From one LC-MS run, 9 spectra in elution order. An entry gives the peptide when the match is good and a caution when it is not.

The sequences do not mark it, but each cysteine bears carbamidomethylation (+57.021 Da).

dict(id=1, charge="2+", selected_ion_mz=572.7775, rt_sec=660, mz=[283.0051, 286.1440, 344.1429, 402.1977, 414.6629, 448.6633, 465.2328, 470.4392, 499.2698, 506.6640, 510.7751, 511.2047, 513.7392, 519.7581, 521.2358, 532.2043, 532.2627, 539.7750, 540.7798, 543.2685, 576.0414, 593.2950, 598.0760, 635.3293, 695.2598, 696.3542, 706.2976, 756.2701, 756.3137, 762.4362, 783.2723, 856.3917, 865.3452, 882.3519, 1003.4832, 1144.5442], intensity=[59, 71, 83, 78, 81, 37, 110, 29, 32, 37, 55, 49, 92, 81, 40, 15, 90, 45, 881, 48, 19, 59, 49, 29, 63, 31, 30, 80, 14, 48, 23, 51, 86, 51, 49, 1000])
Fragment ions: 465.2328: b4; 540.7798: precursor-CH4SO(2+); 593.2950: b5; 1144.5442: precursor
Assignment: RGNHQVM(ox)MR (60%); else RGNHQVMM(ox)R (30%)
Protein: Aconitate hydratase (acnA, A0A0H3CE29) | Observed mass: 1143.540 Da

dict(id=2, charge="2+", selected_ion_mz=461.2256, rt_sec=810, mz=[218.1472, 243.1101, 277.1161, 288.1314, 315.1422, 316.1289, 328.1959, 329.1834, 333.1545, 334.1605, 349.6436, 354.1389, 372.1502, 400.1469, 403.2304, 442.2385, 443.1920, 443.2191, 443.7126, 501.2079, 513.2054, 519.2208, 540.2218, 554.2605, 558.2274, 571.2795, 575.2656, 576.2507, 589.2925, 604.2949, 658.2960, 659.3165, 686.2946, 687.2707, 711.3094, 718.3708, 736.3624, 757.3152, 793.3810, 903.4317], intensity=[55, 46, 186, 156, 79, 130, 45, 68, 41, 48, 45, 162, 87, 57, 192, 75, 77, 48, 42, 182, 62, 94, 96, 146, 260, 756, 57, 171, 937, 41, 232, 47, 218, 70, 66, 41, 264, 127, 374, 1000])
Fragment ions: 218.1472: y2; 243.1101: internal GGQ; 277.1161: internal FE; 315.1422: b3-H2O; 316.1289: b3-NH3; 328.1959: y3-H2O; 329.1834: y3-NH3; 333.1545: b3; 372.1502: internal EGGQ; 403.2304: y4; 443.2191: y5-NH3; 501.2079: b5-H2O; 519.2208: b5; 558.2274: b6-H2O; 571.2795: y6-H2O; 589.2925: y6; 686.2946: b7-H2O; 687.2707: b7-NH3; 736.3624: y7; 757.3152: b8-H2O; 793.3810: y8
Assignment: QGFEGGQAK (99%)
Elemental formula: C39H60N12O14 | Protein: 2-dehydro-3-deoxy-D-gluconate 5-dehydrogenase (CCNA_01559, A0A0H3C8A2) | Observed mass: 920.437 Da

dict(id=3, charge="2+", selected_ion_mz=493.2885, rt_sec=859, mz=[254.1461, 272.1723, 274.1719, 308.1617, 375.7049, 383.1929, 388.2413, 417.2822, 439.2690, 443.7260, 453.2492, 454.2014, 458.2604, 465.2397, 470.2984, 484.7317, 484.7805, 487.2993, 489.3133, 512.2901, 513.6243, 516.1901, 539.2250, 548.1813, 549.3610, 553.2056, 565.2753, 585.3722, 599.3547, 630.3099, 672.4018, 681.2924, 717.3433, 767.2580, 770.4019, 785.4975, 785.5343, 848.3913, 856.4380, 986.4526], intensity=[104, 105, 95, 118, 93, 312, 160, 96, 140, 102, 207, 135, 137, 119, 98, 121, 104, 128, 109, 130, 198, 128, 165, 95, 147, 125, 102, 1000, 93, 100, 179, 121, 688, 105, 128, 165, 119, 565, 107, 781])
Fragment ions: 383.1929: b4-H2O; 417.2822: y4; 439.2690: internal PAAAK; 484.7805: precursor-NH3(2+); 585.3722: y6; 672.4018: y7; 785.4975: y8
Assignment: EALSPAAAKK (90%)
Elemental formula: C43H76N12O14 | Protein: Host cell attachment protein (CCNA_02604, A0A0H3CAZ2) | Observed mass: 984.562 Da

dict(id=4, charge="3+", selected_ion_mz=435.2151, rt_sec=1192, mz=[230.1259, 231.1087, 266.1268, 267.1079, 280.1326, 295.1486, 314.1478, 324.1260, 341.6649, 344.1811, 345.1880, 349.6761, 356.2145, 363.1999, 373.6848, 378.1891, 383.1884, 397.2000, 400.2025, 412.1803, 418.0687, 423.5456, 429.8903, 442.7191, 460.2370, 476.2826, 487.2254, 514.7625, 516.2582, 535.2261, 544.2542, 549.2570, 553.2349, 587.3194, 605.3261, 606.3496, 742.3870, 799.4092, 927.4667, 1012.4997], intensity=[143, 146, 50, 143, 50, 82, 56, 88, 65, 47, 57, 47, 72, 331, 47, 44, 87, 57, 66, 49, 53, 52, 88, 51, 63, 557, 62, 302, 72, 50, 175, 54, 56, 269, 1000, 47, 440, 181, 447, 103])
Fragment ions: 266.1268: internal AGH; 267.1079: internal HE; 344.1811: internal ELT; 345.1880: y3-H2O; 363.1999: y3; 400.2025: y7(2+); 476.2826: y4; 487.2254: b5-H2O; 514.7625: y10(2+); 544.2542: b6-H2O; 587.3194: y5-H2O; 605.3261: y5; 742.3870: y6; 799.4092: y7; 927.4667: y9
Assignment: QFTGAGHELTSR (90%)
Elemental formula: C55H86N18O19 | Protein: TonB-dependent receptor (CCNA_00858, A0A0H3C6P3) | Observed mass: 1302.623 Da

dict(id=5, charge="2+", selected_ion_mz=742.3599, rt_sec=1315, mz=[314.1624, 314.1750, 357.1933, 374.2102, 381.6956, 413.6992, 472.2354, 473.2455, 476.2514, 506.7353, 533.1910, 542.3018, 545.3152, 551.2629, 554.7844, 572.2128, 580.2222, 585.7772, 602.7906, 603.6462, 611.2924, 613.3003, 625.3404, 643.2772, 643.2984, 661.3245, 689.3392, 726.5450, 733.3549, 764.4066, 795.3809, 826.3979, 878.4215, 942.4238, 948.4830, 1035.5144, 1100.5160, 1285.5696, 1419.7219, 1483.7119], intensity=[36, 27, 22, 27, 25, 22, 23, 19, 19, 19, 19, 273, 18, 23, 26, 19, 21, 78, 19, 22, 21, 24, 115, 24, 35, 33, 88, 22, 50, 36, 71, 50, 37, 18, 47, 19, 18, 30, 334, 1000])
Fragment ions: 314.1750: b3; 357.1933: y3-NH3; 374.2102: y3; 413.6992: y7(2+); 472.2354: b5; 506.7353: y8(2+); 542.3018: y5; 585.7772: y10(2+); 611.2924: y11-CH4SO(2+); 625.3404: y6-CH4SO; 643.2984: y11(2+); 689.3392: y6; 733.3549: precursor-H2O(2+); 795.3809: b7; 826.3979: y7; 942.4238: b8; 948.4830: y8-CH4SO; 1035.5144: y9-CH4SO; 1285.5696: y11; 1483.7119: precursor
Assignment: VVDASWHM(ox)PAAQR (99%)
Elemental formula: C64H98N20O19S | Protein: 3-mercaptopyruvate sulfurtransferase (CCNA_01492, A0A0H3C879) | Observed mass: 1482.705 Da

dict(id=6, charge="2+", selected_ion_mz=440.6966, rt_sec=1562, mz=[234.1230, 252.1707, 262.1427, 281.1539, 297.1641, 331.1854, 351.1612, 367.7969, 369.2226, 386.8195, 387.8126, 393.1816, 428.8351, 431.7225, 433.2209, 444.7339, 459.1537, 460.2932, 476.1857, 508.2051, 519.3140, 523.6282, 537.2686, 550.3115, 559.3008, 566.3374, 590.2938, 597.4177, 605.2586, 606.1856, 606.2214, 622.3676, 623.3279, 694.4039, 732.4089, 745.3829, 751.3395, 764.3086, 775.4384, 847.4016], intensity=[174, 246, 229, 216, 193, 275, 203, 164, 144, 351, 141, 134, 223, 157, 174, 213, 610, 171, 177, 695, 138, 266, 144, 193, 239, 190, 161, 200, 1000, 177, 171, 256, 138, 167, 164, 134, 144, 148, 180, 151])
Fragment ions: 262.1427: y2; 393.1816: y3; 459.1537: internal PDMD; 508.2051: y4; 605.2586: y5
Assignment: AGFPDMDK (99%)
Elemental formula: C38H57N9O13S | Protein: DUF3088 domain-containing protein (CCNA_00344, A0A0H3C5N4) | Observed mass: 879.379 Da

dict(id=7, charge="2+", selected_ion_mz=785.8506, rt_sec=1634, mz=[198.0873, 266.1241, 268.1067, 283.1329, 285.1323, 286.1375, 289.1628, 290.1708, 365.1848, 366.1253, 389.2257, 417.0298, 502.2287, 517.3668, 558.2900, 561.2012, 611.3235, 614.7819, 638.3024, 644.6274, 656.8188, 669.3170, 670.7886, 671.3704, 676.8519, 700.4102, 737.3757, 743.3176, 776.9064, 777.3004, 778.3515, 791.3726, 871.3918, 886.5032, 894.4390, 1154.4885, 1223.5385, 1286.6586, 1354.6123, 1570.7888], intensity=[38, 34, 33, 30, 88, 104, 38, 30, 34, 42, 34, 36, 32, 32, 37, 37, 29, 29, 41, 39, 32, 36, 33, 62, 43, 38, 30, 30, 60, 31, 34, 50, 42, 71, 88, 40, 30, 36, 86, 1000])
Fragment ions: 365.1848: y3; 558.2900: y6-CH4SO; 671.3704: y7-CH4SO; 1223.5385: y12
Assignment: FEAAGCAELGEAM(ox)AK (60%)
Observed mass: 1569.687 Da
Further peaks fit a co-eluting peptide: FHAAMQGQLAQVGGR, charge 2, m/z 785.90; its peaks: 285.1323: b2; 289.1628: y3; 700.4102: y7; 871.3918: b8; 1286.6586: y13

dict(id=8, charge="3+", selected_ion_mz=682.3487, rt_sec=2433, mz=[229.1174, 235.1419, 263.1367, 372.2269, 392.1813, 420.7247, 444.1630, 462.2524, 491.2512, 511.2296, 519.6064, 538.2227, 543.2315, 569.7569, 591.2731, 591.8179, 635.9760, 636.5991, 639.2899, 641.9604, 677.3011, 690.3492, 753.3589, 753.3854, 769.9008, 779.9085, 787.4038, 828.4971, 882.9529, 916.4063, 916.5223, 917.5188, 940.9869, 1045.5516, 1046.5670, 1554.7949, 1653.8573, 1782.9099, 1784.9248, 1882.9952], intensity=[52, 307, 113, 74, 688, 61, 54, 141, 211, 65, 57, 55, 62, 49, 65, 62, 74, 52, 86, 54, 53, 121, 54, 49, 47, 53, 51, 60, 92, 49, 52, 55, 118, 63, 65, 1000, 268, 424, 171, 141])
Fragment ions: 229.1174: internal VE; 235.1419: a2; 263.1367: b2; 392.1813: b3; 491.2512: b4; 591.2731: y5; 591.8179: y10(2+); 639.2899: internal PGAFHE; 690.3492: y6; 882.9529: y16-H2O(2+); 916.5223: y8; 917.5188: y8 iso1; 1045.5516: y9; 1554.7949: y14; 1653.8573: y15; 1782.9099: y16
Assignment: YVEVPGAFHEILVETDAR (90%)
Elemental formula: C93H141N23O29 | Protein: Lysophospholipase L2 (CCNA_02336, A0A0H3CAE8) | Observed mass: 2044.024 Da

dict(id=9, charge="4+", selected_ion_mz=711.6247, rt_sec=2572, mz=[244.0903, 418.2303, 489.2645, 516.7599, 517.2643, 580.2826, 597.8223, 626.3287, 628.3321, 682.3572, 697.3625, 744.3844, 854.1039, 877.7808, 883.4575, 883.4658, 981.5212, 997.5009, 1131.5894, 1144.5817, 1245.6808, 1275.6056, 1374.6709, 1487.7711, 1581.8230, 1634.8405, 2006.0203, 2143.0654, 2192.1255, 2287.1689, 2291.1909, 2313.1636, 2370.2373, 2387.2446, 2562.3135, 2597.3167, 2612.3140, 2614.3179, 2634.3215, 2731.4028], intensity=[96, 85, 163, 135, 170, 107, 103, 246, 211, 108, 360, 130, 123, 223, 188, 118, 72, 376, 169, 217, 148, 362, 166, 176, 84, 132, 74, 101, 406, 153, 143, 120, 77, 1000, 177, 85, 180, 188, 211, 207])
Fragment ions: 418.2303: y4; 489.2645: y5; 626.3287: y6; 628.3321: b13-H2O(2+); 697.3625: y7; 744.3844: b15(2+); 854.1039: y25(3+); 877.7808: y26(3+); 883.4658: y9; 997.5009: y10; 1144.5817: y11; 1487.7711: b15; 2192.1255: y21; 2291.1909: y22; 2370.2373: y23-H2O; 2614.3179: y26-NH3
Assignment: LVAGDPVSGHRPSVDVLFNSVAHAVGDK (90%)
Elemental formula: C125H199N37O39 | Protein: Protein-glutamate methylesterase/protein-glutamine glutaminase 1 (cheB1, O87717) | Observed mass: 2842.470 Da

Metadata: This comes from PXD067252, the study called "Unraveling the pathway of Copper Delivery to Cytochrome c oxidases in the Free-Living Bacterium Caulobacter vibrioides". Sample organism: Caulobacter vibrioides NA1000. Recorded for this sample: strain: NA1000; material: whole cells. Digestion enzyme: trypsin. Which instrument? timsTOF Pro.